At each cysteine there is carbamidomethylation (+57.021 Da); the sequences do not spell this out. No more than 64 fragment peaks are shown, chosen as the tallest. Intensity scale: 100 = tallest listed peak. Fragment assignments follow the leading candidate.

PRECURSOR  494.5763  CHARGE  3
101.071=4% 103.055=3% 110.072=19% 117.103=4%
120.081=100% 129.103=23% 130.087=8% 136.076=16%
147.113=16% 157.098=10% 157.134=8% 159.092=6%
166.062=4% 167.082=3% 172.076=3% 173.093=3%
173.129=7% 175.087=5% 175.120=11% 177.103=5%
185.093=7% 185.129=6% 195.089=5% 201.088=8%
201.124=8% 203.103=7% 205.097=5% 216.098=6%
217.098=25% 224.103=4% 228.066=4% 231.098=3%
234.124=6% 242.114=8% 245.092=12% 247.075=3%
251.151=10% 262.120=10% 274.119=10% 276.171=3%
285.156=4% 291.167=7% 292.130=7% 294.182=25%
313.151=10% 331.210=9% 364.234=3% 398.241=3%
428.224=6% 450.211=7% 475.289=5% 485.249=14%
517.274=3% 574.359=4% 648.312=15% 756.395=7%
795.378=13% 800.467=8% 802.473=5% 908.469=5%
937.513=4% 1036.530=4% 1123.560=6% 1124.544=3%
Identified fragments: imm(H) (110.07), imm(F) (120.08), y1-H2O (129.10), y1-NH3 (130.09), imm(Y) (136.08), y1 (147.11), int PS-CO (157.10), int AL-CO (157.13), int PS-H2O (167.08), int PS (185.09), int AL (185.13), int GH (195.09), int SGA (216.10), int PSG-H2O (224.10), a2 (234.12), int PSG (242.11), b2-NH3 (245.09), b2 (262.12), y3 (291.17), int PSGA (313.15), y4 (428.22), y5 (485.25), y6 (648.31), y7 (795.38), y8 (908.47), y10 (1036.53), y11 (1123.56)
Putative IDs:
- FNPSGALFYGHGSK - 0.99
Molecular formula: C69H96N18O19
Calculated mass: 1480.7099 Da
Error: -1.9 ppm
Explained intensity: 59%
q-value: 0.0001
Protein match: Cystathionine gamma-synthase (met-7, P38675)
Protein's organism: Neurospora crassa
Neutral mass: 1480.707 Da
Order taken from the database: F1-N2, G5-A6, G12-S13

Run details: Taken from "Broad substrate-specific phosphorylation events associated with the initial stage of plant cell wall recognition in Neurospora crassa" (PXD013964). The biological source of the sample is Neurospora crassa. Sample details: strain: FGSC 2489; genotype: wild type; medium: Vogel's salts, pre-grown on 2% sucrose; treatment: D-xylose; dose: 2 mM; time: 2 minute. The proteins were cleaved with trypsin. Mass spectrometer: Q Exactive.